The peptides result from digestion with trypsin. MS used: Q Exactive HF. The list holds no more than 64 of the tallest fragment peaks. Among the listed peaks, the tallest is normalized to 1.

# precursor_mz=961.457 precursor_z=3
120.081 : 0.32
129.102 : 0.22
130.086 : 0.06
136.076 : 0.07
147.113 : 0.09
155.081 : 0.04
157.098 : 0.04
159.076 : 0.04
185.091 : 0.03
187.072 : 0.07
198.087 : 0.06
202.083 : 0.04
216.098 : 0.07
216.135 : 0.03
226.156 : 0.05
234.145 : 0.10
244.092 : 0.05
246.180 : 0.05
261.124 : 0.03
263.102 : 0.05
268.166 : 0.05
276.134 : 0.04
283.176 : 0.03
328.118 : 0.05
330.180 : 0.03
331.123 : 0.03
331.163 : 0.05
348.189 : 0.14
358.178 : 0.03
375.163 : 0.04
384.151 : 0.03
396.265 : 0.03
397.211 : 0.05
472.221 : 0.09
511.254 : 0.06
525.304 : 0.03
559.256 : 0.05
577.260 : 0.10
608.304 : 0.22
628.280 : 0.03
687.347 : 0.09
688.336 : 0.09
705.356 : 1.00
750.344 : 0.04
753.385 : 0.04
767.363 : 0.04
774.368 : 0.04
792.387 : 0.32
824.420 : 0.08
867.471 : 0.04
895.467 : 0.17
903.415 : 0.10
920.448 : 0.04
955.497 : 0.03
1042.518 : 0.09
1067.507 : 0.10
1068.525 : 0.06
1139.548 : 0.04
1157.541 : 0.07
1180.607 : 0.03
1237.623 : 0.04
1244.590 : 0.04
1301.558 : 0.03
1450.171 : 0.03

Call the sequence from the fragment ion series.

The precursor, m/z 961.457 with charge state 3+, has neutral mass 2881.349 Da.

The y-ion series, read from the C-terminus, with a start of 19.018 (water plus a proton):
y1 147.113: +128.095 = K
y2 234.145: +87.032 = S
y3 348.189: +114.044 = N
y4 511.254: +163.065 = Y
y5 608.304: +97.050 = P
y6 705.356: +97.052 = P
y7 792.387: +87.031 = S
y8 920.448: +128.061 = Q
y9 1067.507: +147.059 = F
y10 1180.607: +113.100 = L/I
y11 1237.623: +57.016 = G
What remains between the final y ion and the whole peptide (MH+)? 1644.73 = a gap, not read here

In the b series, reading runs from the N-terminus and begins at a proton (1.007):
b2 226.156: +225.149 = a mass that would fit K + P
b3 283.176: +57.020 = G
b4 396.265: +113.089 = L/I
b5 525.304: +129.039 = E
b? 753.385: +228.081 = a mass that would fit M + P, or N + N
b? 824.420: +71.035 = A
b? 895.467: +71.047 = A
b? 1042.518: +147.051 = F
b? 1157.541: +115.023 = D
b? 1244.590: +87.049 = S

Joining the ladders at b 1244.590 and y 1237.623: 401.15 = a gap, not read here

Result: (225.149 Da)GLE(228.081 Da)AAFDS(401.15 Da)GLFQSPPYNSK, incomplete where a mass is shown. Read L as L or I.

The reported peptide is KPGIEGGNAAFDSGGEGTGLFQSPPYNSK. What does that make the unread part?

The gap of 225.149 is KP, calculated 225.148.
The gap of 228.081 is GGN, calculated 228.086.
The gap of 401.15 is GGEGT, calculated 401.155.
Calculated mass 2881.352 Da; observed 2881.349 Da.

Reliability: 99%
Ions assigned: 120.081 (immonium F), 129.102 (y1-H2O), 130.086 (y1-NH3), 136.076 (immonium Y), 147.113 (y1), 155.081 (int. PG), 157.098 (int. SP-CO), 159.076 (int. GT), 185.091 (int. SP), 187.072 (int. EG), 198.087 (int. QS-H2O), 202.083 (int. NS), 216.098 (int. QS), 216.135 (y2-H2O), 226.156 (b2), 234.145 (y2), 244.092 (int. EGG), 261.124 (int. PY), 263.102 (int. FD), 268.166 (int. PGI), 276.134 (int. FQ), 283.176 (b3), 330.180 (y3-H2O), 331.123 (int. SGGE), 331.163 (y3-NH3), 348.189 (y3), 358.178 (int. PPY), 396.265 (b4), 397.211 (int. PGIE), 472.221 (int. PPYN), 511.254 (y4), 525.304 (b5), 608.304 (y5), 687.347 (y6-H2O), 688.336 (y6-NH3), 705.356 (y6), 753.385 (b8), 774.368 (y7-H2O), 792.387 (y7), 824.420 (b9), 867.471 (a10), 895.467 (b10), 903.415 (y8-NH3), 920.448 (y8), 1042.518 (b11), 1067.507 (y9), 1139.548 (b12-H2O), 1157.541 (b12), 1180.607 (y10), 1237.623 (y11), 1244.590 (b13)